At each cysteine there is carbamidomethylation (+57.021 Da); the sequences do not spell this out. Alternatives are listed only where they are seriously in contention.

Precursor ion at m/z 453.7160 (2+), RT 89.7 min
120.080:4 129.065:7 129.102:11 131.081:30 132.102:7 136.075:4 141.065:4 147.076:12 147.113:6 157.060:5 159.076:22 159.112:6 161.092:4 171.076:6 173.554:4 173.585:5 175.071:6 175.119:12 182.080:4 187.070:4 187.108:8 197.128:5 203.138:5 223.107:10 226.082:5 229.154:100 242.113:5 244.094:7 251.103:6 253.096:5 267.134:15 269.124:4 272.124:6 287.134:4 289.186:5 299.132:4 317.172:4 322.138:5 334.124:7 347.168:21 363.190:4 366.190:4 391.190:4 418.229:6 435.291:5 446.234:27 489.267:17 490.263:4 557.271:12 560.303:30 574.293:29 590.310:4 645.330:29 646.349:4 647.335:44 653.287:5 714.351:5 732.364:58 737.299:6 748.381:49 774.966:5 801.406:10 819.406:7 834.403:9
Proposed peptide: SSSAQVGDR
Match confidence: 0.99
Other candidates: none
Modifications: none
Elemental formula: C34H59N13O16
Theoretical neutral mass: 905.4203 Da
Cleavages seen: 6 of 8
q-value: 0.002
Precursor neutral mass: 905.417 Da
Peptide ends: one end was not made by the enzyme
Residues the ladder does not order: G7-D8
Peak labels: 147.076 -> a2; 157.060 -> b2-H2O; 175.071 -> b2; 175.119 -> y1; 244.094 -> b3-H2O; 269.124 -> internal SAQ-H2O; 272.124 -> internal VGD; 287.134 -> internal SAQ; 347.168 -> y3; 446.234 -> y4; 557.271 -> y5-NH3; 574.293 -> y5; 645.330 -> y6; 714.351 -> y7-H2O; 732.364 -> y7

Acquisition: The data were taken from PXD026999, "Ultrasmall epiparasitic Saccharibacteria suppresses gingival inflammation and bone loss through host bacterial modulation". The sample material stems from Schaalia odontolytica. The sample: material: cell wall; medium: brain heart infusion (BHI) broth; time: 24 h growth; extract: mutanolysin-released cell wall proteins. Proteolysis was carried out with trypsin. Instrument: Orbitrap Fusion.